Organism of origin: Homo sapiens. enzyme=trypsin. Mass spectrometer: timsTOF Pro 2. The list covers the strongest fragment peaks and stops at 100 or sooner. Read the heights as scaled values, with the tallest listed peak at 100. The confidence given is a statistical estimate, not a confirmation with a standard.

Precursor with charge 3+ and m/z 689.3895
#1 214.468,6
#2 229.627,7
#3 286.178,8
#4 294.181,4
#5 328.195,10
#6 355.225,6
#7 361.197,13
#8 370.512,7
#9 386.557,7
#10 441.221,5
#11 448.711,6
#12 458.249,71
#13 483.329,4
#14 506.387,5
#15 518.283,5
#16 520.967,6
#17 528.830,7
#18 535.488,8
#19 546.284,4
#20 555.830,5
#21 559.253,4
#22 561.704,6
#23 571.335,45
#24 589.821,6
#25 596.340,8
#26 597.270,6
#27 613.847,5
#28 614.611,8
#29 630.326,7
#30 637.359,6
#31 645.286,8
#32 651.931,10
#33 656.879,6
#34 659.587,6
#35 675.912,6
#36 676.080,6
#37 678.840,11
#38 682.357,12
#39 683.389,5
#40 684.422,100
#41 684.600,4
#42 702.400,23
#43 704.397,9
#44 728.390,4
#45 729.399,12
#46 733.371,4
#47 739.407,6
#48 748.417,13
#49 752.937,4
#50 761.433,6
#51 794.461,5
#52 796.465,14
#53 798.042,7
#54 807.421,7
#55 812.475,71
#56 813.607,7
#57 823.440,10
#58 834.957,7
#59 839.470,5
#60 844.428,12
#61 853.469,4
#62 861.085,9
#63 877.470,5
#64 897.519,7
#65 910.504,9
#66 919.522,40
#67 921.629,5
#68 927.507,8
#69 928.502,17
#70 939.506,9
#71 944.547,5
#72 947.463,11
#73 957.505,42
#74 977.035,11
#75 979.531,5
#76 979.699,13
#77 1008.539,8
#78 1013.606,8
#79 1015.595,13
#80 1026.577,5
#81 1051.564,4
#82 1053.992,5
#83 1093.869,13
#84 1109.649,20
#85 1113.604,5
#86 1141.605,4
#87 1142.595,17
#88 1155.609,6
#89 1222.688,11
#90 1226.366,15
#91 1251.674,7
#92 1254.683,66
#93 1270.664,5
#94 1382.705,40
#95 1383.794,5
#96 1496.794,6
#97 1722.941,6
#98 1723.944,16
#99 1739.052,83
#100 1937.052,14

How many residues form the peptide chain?
It has 18 residues.

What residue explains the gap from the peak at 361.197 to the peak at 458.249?
Here the gap is 97.052, a match for proline (P) with its residue mass of 97.053.

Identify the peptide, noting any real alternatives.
{"LDVFARPASPSLQLLPWR": 0.99}

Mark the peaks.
{"y3++": 229.627, "y2": 361.197, "y3-NH3": 441.221, "y3": 458.249, "b5": 546.284, "y4": 571.335, "precursor-H2O+++": 683.389, "y5": 684.422, "b6": 702.400, "b14-H2O++": 739.407, "b14++": 748.417, "y14++": 796.465, "y6": 812.475, "b16++": 853.469, "y16-H2O++": 910.504, "y16++": 919.522, "b9-H2O": 939.506, "b9": 957.505, "y17++": 977.035, "y9": 1109.649, "a11": 1113.604, "b11": 1141.605, "b12": 1254.683}

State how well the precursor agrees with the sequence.
The m/z calculates to 689.3897, so the error is -0.3 ppm.

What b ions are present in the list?
b5, b6, b9, b11, b12, b14 and b16.